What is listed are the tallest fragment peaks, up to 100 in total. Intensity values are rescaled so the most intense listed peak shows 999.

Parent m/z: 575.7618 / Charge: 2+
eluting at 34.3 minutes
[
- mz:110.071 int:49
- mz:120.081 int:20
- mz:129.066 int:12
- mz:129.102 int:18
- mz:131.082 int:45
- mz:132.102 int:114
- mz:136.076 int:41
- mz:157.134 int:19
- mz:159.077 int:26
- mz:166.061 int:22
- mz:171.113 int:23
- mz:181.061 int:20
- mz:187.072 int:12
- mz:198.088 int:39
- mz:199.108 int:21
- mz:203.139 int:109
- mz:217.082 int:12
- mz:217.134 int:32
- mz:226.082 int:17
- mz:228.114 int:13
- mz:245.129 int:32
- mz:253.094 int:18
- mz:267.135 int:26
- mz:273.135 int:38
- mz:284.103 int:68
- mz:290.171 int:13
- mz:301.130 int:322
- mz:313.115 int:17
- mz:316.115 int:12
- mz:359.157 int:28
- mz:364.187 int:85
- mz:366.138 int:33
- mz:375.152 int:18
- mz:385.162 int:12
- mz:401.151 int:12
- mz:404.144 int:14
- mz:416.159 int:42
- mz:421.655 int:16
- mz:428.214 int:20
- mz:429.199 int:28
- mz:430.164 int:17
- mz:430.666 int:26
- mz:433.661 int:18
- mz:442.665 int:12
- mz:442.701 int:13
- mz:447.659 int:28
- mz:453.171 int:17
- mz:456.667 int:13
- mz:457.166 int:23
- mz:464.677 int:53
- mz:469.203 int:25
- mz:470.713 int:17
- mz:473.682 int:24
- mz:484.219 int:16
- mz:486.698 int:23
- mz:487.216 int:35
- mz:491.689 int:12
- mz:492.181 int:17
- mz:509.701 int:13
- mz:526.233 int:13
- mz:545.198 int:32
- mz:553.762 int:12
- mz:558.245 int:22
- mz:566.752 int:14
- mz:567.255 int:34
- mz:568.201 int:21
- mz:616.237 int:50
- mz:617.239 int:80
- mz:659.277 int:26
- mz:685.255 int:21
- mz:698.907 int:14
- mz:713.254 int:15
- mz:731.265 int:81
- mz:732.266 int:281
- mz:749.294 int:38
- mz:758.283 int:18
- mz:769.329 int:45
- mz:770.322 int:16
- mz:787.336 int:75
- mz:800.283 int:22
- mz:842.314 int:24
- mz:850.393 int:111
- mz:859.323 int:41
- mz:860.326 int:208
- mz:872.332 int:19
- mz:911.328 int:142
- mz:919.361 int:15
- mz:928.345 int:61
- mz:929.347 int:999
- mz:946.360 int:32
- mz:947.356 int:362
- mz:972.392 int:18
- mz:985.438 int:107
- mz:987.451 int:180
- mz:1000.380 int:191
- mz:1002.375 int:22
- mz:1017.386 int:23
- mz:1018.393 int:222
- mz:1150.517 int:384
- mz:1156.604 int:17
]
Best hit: YHDDKQPTF 0.99
PTMs: none | Chemical formula: C52H71N13O17 | Calculated monoisotopic mass: 1149.5091 Da | Cleavages seen: 7 of 8 | Source protein: Glucoside xylosyltransferase 2 (GXYLT2, A0PJZ3) | Location: 366-374 | Measured neutral mass: 1149.509 Da | Residues whose order the peaks leave open: D4-K5
Peak annotations:
* 110.071 = imm(H)
* 120.081 = imm(F)
* 136.076 = imm(Y)
* 267.135 = y2
* 273.135 = a2
* 301.130 = b2
* 359.157 = int(DDK)
* 364.187 = y3
* 385.162 = b6-18^2
* 416.159 = b3
* 442.701 = b7^2
* 484.219 = b8-18^2
* 487.216 = int(DDKQ)
* 566.752 = precursor-18^2
* 567.255 = precursor-17^2
* 659.277 = b5
* 769.329 = b6-18
* 787.336 = b6
* 850.393 = y7
* 985.438 = b8
* 987.451 = y8
* 1150.517 = precursor
Probably co-isolated: YHDEADQSAL (2+, m/z 574.75): y1 132.102, y2 203.139, y3 290.171, b4 545.198, b5 616.237, b6 731.265, b7 859.323, b8 946.360, b9 1017.386

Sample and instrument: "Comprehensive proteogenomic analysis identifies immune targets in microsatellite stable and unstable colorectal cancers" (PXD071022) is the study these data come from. The sample material stems from Homo sapiens. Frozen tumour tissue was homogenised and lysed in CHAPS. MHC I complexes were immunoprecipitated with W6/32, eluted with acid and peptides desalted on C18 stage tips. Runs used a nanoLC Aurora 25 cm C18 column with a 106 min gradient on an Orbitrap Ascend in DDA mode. Experimental condition: material: primary tumor tissue (colon); clinical group: colorectal adenocarcinoma; extract: HLA class I peptides (W6/32 immunoprecipitation). Measurement was carried out with no protease digestion. Note that the instrument was Orbitrap Ascend.